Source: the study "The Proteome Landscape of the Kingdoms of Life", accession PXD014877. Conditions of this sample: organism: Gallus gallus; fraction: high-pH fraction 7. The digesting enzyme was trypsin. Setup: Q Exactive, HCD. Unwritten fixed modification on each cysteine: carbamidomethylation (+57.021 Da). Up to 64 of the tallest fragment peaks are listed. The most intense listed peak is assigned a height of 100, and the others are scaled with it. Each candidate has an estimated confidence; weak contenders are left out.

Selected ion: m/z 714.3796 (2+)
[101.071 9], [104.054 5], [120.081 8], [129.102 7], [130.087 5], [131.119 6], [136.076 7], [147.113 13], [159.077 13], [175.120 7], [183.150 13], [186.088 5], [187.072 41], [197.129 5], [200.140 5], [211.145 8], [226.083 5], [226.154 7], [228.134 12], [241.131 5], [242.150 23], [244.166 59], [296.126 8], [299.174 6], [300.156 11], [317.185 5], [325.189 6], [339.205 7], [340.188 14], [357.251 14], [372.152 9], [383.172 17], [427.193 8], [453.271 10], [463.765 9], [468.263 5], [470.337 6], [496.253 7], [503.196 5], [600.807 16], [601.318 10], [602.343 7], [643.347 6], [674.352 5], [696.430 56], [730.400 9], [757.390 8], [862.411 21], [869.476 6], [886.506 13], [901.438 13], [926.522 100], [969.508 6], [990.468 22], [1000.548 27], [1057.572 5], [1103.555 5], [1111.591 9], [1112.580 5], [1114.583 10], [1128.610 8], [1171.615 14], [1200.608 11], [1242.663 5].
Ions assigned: 147.11 [y1], 244.17 [y2], 357.25 [y3], 470.34 [y4], 696.43 [y6], 886.51 [y7], 1000.55 [y8], 1128.61 [y9], 187.07 [b2], 300.16 [b3], 129.10 [y1-H2O], 130.09 [y1-NH3], 226.15 [y2-H2O], 869.48 [y7-NH3], 159.08 [a2], 340.19 [internal PEL], 453.27 [internal PELL], 101.07 [imm. Q]
Matches:
1. GELQNW[Trp->Kynurenin]PELLPK, 90%
Theoretical neutral mass: 1426.7456 Da
Precursor mass error: -0.7 ppm
Share of listed intensity explained: 39%
Cleavages seen: 9 of 11
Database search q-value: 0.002
Observed mass: 1426.745 Da
Order not fixed by the main ion series: G1-E2, P7-E8